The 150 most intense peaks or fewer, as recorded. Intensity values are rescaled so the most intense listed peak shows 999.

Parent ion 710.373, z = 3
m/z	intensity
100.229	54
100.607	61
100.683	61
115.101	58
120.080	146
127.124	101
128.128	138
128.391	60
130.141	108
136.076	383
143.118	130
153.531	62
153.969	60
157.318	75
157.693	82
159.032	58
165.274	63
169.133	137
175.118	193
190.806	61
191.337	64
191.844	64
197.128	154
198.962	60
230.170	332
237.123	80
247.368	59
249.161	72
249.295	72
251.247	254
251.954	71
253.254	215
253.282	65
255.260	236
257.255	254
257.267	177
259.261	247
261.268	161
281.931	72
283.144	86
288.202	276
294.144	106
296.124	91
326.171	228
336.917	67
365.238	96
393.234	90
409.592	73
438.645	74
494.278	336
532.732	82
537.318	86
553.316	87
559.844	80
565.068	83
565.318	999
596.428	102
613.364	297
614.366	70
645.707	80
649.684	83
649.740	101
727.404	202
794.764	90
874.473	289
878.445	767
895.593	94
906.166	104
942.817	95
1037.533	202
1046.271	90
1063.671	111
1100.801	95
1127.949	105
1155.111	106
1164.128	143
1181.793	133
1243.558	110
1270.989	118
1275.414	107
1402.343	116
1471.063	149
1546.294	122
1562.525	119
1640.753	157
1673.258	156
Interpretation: [TMT6plex]-YTAPTDITYFNPVELR (99%)
Molecular formula: C96[13C]4H150N21[15N]O29; Calculated monoisotopic mass: 2128.1044 Da; Explained intensity: 44%; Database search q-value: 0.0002; Protein match: Transmembrane protein 53 (MGAL_10B044550, A0A8B6BQS6); Position in protein: 76-91; Organism: Mytilus galloprovincialis; Order taken from the database: P4-D6, I7-T8, P12-E14
Fragment matches:
120.080 → immonium F
127.124 → reporter ion
128.128 → reporter ion
130.141 → reporter ion
136.076 → immonium Y
175.118 → y1
230.170 → whole tag
288.202 → y2
326.171 → internal-PVE
365.238 → a1
393.234 → b1
494.278 → b2
537.318 → a3
565.318 → b3
613.364 → y5
614.366 → y5 isotope
727.404 → y6
874.473 → y7
878.445 → b6
1037.533 → y8

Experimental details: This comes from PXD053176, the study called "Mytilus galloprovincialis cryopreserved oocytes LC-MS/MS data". Organism of origin: Mytilus galloprovincialis. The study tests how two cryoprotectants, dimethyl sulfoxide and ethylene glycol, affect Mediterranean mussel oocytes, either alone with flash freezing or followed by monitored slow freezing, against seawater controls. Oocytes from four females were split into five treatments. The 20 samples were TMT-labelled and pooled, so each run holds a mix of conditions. The sample: material: oocytes; multiplexed conditions: seawater control, DMSO 1.5 M, ethylene glycol 1.5 M, each cryoprotectant with flash freezing or monitored slow freezing; fraction: 5. The sample was digested using trypsin. Recorded on LTQ Orbitrap Elite.